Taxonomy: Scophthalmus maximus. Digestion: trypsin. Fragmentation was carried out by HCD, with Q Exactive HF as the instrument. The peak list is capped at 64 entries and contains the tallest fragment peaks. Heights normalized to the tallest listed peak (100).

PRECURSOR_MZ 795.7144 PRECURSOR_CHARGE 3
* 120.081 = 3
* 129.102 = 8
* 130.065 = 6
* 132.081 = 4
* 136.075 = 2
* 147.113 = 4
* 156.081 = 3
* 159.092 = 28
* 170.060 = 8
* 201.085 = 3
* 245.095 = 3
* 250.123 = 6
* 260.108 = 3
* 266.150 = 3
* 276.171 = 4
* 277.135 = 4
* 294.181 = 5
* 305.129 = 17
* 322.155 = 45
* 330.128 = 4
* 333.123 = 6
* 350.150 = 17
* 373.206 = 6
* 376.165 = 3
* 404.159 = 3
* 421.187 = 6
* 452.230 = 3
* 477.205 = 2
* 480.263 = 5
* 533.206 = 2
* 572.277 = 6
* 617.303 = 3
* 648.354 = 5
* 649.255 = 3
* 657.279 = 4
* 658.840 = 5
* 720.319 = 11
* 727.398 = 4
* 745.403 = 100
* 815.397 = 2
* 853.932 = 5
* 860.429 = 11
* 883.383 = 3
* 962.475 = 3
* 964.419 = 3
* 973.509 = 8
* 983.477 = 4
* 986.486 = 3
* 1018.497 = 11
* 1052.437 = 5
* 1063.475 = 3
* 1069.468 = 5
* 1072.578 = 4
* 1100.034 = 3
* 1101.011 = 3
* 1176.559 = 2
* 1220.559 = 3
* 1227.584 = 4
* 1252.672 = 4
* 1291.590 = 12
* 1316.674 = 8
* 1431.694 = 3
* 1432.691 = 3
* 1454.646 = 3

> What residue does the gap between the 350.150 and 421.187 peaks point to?
The difference is 71.037, which corresponds to alanine (A), residue mass 71.037.

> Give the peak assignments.
147.113 -> y1 +K, 294.181 -> y2 +F, 480.263 -> y3 +W, 648.354 -> y5 +PA, 745.403 -> y6 +P, 373.206 -> y6++, 860.429 -> y7 +D, 973.509 -> y8 +L, 1072.578 -> y9 +V, 1316.674 -> y11 +PM(+15.99), 658.840 -> y11++, 1431.694 -> y12 +D, 853.932 -> y14++ +FK, 1018.497 -> y17++ +AEE, 1100.034 -> y18++ +Y, 350.150 -> b2 +WY, 421.187 -> b3 +A, 1069.468 -> b8, 657.279 -> b10++ +PM(+15.99), 129.102 -> y1-H2O, 276.171 -> y2-H2O, 1252.672 -> y11-CH4SO, 1052.437 -> b8-NH3, 322.155 -> a2, 201.085 -> internal-AE, 245.095 -> internal-PM(+15.99), 266.150 -> internal-PPA, 330.128 -> internal-AEE, 452.230 -> internal-PPAW, 572.277 -> internal-PM(+15.99)VLD, 120.081 -> Imm-F, 136.075 -> Imm-Y, 159.092 -> Imm-W, 1432.691 -> y12 isotope

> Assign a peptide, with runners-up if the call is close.
WYAEEFKDPM(+15.99)VLDPPAWFK
ID confidence: 0.99
Other candidates: none close

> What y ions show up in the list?
y1, y2, y3, y5, y6, y7, y8, y9, y11, y12, y14, y17 and y18.

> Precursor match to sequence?
Calc. m/z 795.7135, error +1.1 ppm.

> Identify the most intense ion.
Ion y6 is the peak at m/z 745.403: the last 6 residues (PPAWFK), charge 1+.